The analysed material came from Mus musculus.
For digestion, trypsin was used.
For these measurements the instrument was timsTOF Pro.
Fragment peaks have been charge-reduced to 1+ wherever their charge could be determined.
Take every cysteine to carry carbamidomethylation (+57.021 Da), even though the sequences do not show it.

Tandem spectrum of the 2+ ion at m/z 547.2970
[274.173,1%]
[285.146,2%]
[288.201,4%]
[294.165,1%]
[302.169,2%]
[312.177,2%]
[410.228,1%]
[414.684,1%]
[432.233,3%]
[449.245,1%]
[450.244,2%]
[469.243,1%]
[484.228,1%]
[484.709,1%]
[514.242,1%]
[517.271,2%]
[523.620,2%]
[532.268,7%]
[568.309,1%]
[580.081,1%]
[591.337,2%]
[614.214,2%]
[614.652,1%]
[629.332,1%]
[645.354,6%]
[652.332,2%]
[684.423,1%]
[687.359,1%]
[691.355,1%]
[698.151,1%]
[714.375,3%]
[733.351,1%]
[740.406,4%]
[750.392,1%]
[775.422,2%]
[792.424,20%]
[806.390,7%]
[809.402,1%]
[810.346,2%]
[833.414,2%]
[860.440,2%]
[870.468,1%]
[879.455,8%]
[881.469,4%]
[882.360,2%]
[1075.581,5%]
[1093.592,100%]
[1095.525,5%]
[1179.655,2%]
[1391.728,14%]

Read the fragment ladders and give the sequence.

With m/z 547.2970 and charge 2+, the precursor has a neutral mass of 1092.579 Da.

Beginning at water plus a proton (19.018), read the y ions from the C-terminus:
y2 288.201: +269.183 = a mass that would fit L/I + R
y4 532.268: +244.067 = a mass that would fit D + E
y5 645.354: +113.086 = L/I
y6 792.424: +147.070 = F
y7 879.455: +87.031 = S
Difference between MH+ and the last y ion: 214.13 = a mass that would fit L/I + T

b ladder (N-terminus first), start = proton (1.007):
b ion 302.169: +301.162 = a gap of unknown composition
b ion 449.245: +147.076 = F
b ion 691.355: +242.110 = a mass that would fit E + L/I, or N + Q
b ion 806.390: +115.035 = D
Difference between MH+ less water and the last b ion: 269.19 = a mass that would fit L/I + R

Between the cleavages of b 691.355 and y 532.268, by the precursor mass: 129.03 = E

Combined: <gap 214.13>SFLED<gap 269.183>. These steps give only the mass of each gap. Read L as L or I.

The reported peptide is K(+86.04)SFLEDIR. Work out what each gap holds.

214.13 = K(+86.04) (calculated 214.132)
269.183 = IR (calculated 269.185)
Total: 1092.582 Da calculated, 1092.579 Da from the precursor.

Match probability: 90%
Peak identities:
m/z 792.42: y6
m/z 879.46: y7
m/z 806.39: b6
m/z 532.27: y4
m/z 645.35: y5
m/z 288.20: y2
m/z 285.15: b2-NH3
m/z 302.17: b2
m/z 691.36: b5
m/z 449.25: b3
m/z 274.17: a2